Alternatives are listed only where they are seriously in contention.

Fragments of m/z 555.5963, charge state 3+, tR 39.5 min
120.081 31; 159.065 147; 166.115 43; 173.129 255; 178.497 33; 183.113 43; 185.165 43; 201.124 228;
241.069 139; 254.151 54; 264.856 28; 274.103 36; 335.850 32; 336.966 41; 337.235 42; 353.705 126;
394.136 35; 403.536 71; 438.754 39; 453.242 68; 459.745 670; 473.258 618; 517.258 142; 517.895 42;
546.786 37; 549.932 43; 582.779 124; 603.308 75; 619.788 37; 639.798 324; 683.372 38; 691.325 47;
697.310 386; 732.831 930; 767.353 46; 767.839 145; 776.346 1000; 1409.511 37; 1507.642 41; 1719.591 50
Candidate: LSADNMDPDFVERR, near certain, 99%
Mods: none
Monoisotopic mass: 1663.7624 Da
Precursor error: +2.8 ppm
Intensity explained: 72%
Backbone bonds with an ion: 9 of 13
Source protein: Sorting nexin-4 (SNX4, O95219)
Stretches of unproven order: P8-D9, F10-E12
Ions assigned: 776.346 = y13^2+; 732.831 = y12^2+; 459.745 = y7^2+; 697.310 = y11^2+; 639.798 = y10^2+; 173.129 = a2; 201.124 = b2; 767.839 = y13-NH3^2+; 517.258 = y8^2+; 353.705 = y5^2+; 582.779 = y9^2+; 254.151 = b3-H2O; 767.353 = y13-H2O^2+; 183.113 = b2-H2O; 166.115 = y2^2+; 274.103 = internal SAD; 120.081 = Imm-F

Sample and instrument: The sample is from Homo sapiens. Proteolytic enzyme: trypsin. Note that fragmentation was by HCD.